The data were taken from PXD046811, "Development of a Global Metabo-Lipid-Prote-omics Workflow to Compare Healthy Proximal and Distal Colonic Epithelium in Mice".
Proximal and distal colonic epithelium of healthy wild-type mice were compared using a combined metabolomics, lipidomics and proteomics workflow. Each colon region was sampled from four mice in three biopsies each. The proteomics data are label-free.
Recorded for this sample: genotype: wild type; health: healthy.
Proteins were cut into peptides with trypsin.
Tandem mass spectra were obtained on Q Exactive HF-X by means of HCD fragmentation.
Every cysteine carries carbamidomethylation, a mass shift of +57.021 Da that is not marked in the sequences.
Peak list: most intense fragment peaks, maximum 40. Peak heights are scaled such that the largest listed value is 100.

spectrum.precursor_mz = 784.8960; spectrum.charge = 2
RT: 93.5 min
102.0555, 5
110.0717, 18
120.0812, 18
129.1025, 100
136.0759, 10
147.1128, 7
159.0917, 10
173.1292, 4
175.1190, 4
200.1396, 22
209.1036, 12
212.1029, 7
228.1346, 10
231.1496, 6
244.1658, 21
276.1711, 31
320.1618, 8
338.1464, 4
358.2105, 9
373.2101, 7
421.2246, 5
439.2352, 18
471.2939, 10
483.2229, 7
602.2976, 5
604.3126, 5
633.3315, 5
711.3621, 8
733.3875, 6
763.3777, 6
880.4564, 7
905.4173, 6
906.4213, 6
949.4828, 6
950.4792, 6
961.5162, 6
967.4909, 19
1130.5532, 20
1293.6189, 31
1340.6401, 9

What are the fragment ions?
147.1128 [y1 +K] | 244.1658 [y2 +P] | 358.2105 [y3 +N] | 471.2939 [y4 +L] | 733.3875 [y6 +FD] | 880.4564 [y7 +F] | 967.4909 [y8 +S] | 1130.5532 [y9 +Y] | 1293.6189 [y10 +Y] | 711.3621 [y11++ +K] | 276.1711 [b2 +FK] | 439.2352 [b3 +Y] | 602.2976 [b4 +Y] | 129.1025 [y1-H2O] | 949.4828 [y8-H2O] | 421.2246 [b3-H2O] | 200.1396 [int. LN-CO] | 212.1029 [int. NP] | 228.1346 [int. LN] | 120.0812 [imm F] | 136.0759 [imm Y] | 950.4792 [y8-H2O M+1]

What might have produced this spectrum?
FKYYSFFDLNPK
Est. probability: 0.99